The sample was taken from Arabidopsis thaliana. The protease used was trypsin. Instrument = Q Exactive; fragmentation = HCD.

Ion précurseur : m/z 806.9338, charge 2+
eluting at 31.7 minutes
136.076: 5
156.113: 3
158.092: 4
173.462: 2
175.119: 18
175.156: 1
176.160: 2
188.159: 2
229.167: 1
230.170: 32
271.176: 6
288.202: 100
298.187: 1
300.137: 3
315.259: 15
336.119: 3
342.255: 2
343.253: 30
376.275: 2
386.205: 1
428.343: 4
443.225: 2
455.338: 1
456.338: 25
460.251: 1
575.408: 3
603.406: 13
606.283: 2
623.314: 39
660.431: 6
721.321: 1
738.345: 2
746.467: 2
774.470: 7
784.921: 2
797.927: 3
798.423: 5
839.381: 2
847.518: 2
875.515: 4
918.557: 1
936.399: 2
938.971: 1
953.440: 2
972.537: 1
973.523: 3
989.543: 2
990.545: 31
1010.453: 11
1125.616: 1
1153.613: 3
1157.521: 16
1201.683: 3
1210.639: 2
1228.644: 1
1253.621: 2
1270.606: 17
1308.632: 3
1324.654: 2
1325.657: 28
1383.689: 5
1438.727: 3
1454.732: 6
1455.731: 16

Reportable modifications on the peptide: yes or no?
Yes. What should be reported: a TMT 6/10/11-plex tag on the N-terminus.

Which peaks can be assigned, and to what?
{"y1 +R": 175.119, "y2 +L": 288.202, "y4 +GD": 460.251, "y5 +Y": 623.314, "y6 +D": 738.345, "y7 +T": 839.381, "y8 +N": 953.440, "y9 +G": 1010.453, "y10 +F": 1157.521, "y11 +L": 1270.606, "b1 +(tmt)-L": 343.253, "b2 +L": 456.338, "b3 +F": 603.406, "b4 +G": 660.431, "b5 +N": 774.470, "b6 +T": 875.515, "b7 +D": 990.545, "b8 +Y": 1153.613, "b9 +G": 1210.639, "b10 +D": 1325.657, "y1-NH3": 158.092, "y2-NH3": 271.176, "y3-NH3": 386.205, "y4-NH3": 443.225, "y5-NH3": 606.283, "y6-NH3": 721.321, "y8-NH3": 936.399, "b7-H2O": 972.537, "b7-NH3": 973.523, "b10-NH3": 1308.632, "a1": 315.259, "a2": 428.343, "a3": 575.408, "a6": 847.518, "a8": 1125.616, "parent-H2O²⁺": 797.927, "parent-NH3²⁺": 798.423, "DYG internal": 336.119, "immonium Y": 136.076, "intact tag": 230.170}

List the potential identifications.
(tmt)-LLFGNTDYGDLR, secure

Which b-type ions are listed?
b1, b2, b3, b4, b5, b6, b7, b8, b9 and b10.